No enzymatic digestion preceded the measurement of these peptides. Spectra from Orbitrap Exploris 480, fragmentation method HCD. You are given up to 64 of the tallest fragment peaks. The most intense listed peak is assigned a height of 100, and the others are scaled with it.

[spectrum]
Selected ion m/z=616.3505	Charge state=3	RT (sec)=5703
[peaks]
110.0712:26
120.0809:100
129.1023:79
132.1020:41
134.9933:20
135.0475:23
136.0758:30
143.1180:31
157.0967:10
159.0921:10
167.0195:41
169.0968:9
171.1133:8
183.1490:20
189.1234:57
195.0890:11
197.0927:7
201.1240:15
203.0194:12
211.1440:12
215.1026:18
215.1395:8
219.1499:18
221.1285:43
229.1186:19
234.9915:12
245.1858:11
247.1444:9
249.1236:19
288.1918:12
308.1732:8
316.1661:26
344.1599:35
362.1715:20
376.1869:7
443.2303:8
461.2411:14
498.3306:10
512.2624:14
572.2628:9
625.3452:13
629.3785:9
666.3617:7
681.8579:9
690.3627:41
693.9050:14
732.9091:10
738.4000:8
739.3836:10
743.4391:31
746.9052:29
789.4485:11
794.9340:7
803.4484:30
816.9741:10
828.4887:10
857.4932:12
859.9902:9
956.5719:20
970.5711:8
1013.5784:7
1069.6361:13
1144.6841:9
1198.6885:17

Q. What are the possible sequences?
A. {"[+42.0106]-ATFVELSTKAKMPIVGL": "99%"}

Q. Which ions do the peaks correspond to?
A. imm(F) 120.0809, y1 132.1020, y2-H2O 171.1133, y2 189.1234, b2-H2O 197.0927, b2 215.1026, y3 288.1918, b3-H2O 344.1599, b3 362.1715, FVE internal 376.1869, b4-H2O 443.2303, b4 461.2411, y5 498.3306, b12-H2O++ 666.3617, y13++ 693.9050, y14++ 743.4391, y15++ 816.9741, y11 1144.6841

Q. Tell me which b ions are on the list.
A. b2, b3 and b4.